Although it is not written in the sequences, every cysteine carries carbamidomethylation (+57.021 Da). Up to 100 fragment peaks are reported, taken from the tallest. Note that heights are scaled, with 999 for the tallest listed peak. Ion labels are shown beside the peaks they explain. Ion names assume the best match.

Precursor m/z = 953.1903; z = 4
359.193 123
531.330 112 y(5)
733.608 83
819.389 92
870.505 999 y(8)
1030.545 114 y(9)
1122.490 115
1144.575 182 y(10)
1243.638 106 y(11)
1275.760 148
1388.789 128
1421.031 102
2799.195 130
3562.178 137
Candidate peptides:
* TTDM[+15.9949]NNM[+15.9949]CMFDGYTHYLNLVLVNCPIELSGVR [0.20]
* TTDM[+15.9949]NNMCM[+15.9949]FDGYTHYLNLVLVNCPIELSGVR [0.20]
* TTDMNNM[+15.9949]CM[+15.9949]FDGYTHYLNLVLVNCPIELSGVR [0.20]

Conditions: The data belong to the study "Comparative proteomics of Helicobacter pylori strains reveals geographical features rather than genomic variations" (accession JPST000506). Recorded for this sample: organism: Helicobacter pylori. Proteolysis: trypsin.